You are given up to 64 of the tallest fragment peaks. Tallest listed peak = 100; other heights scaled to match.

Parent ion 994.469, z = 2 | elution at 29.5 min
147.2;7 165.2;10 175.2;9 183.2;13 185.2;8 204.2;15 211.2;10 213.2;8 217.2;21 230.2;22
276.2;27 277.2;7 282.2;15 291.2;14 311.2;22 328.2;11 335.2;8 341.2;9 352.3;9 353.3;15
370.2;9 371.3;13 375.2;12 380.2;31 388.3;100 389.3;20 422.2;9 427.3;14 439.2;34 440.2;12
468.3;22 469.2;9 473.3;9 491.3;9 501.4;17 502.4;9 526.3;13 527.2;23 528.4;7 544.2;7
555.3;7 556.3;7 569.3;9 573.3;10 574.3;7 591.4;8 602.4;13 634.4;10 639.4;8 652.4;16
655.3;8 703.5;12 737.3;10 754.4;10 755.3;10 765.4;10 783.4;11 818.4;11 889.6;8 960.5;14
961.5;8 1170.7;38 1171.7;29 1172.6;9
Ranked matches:
1) SEYM(ox)QYPIAADTTLPSGK (secure, 99%)
Mods: oxidation on M4
Theoretical neutral mass: 1986.9245 Da
Explained intensity: 45%
Backbone bonds with an ion: 14 of 17
Observed mass: 1986.923 Da
Residues the ladder does not order: S1-E2, P7-I8, A10-D11
Peak assignments:
m/z 388.3: y4
m/z 1170.7: y12
m/z 380.2: b3
m/z 1171.7: y12 isotope
m/z 527.2: b4
m/z 217.2: b2
m/z 389.3: y4 isotope
m/z 501.4: y5
m/z 204.2: y2
m/z 291.2: y3
m/z 960.5: y10
m/z 371.3: y4-NH3
m/z 602.4: y6
m/z 703.5: y7
m/z 818.4: b6
m/z 352.3: a3
m/z 655.3: b5
m/z 889.6: y9
m/z 961.5: y10 isotope
m/z 147.2: y1

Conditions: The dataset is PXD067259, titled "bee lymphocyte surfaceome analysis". The sample was sourced from Apis mellifera. Sample conditions: material: hemocytes; extract: cell-surface tryptic shaving peptides. Enzyme used for proteolysis: trypsin. The mass spectrometer used was Orbitrap Exploris 240, with HCD as the fragmentation method. MS2 resolution: low (0.5 m/z tolerance).